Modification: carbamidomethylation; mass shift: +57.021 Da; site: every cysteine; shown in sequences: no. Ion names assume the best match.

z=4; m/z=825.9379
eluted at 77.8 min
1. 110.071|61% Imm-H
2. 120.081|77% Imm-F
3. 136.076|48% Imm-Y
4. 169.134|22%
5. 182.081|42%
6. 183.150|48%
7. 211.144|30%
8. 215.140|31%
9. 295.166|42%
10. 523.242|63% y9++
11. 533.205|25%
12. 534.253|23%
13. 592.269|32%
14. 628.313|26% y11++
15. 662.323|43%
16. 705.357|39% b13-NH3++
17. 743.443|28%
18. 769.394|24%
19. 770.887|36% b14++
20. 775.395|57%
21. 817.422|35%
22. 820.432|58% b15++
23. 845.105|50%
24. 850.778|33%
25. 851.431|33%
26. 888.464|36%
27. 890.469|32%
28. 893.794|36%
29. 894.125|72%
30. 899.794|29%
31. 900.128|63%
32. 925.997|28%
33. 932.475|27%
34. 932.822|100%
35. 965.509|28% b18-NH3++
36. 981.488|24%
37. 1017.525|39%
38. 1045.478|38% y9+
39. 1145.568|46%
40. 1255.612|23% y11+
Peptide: KYTHEVDVGQIGVNVPIPVPLPM[Oxidation]FSFTGSR (60%); alternatively something else (40%)
Observed mass: 3299.722 Da
Apparently also in the isolation window: DCSAVESQLQDVQELLQEETR (3+), giving 533.205 b5+, 534.253 y4+, 775.395 y6+, 1017.525 y8+

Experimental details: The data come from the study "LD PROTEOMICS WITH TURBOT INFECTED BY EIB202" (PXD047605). Taxon: Scophthalmus maximus. Sample conditions: material: liver lipid droplets; time: 48 hours post-injection; treatment: PBS injection (control). Digestion: trypsin. Fragment spectra were generated by HCD and measured on Q Exactive HF.